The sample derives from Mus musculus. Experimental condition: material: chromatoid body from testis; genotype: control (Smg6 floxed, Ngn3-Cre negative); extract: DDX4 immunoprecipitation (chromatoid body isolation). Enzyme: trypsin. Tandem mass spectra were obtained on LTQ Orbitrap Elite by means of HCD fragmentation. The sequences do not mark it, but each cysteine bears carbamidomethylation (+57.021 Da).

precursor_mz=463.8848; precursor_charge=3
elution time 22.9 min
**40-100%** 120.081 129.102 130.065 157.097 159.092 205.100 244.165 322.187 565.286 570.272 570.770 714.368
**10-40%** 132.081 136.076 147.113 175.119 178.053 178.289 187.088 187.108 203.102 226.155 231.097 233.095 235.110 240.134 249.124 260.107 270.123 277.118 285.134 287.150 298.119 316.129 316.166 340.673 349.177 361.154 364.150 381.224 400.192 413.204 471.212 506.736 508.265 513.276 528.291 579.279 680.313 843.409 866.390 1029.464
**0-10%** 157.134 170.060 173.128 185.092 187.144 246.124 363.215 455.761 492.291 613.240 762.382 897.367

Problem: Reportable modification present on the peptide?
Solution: Negative.

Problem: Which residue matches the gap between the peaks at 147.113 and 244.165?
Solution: Taking the difference yields 97.052, in agreement with proline (P), residue mass 97.053.

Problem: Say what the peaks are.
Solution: 147.113 (y1 +K), 244.165 (y2 +P), 381.224 (y3 +H), 528.291 (y4 +F), 714.368 (y5 +W), 843.409 (y6 +E), 579.279 (y8(2+) +QW), 233.095 (b2 +TM), 361.154 (b3 +Q), 129.102 (y1-H2O), 226.155 (y2-H2O), 363.215 (y3-H2O), 349.177 (y5-NH3(2+)), 413.204 (y6-H2O(2+)), 506.736 (y7-NH3(2+)), 570.272 (y8-H2O(2+)), 570.770 (y8-NH3(2+)), 205.100 (a2), 260.107 (internal MQ), 285.134 (internal FH), 298.119 (internal WE-H2O), 316.129 (internal WE), 471.212 (internal WFH), 120.081 (imm(F)), 159.092 (imm(W))

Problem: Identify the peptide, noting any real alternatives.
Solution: TMQWEWFHPK
Confidence in the match: near certain, 99%

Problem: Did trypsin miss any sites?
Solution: None were missed.

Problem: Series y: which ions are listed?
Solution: y1, y2, y3, y4, y5, y6 and y8.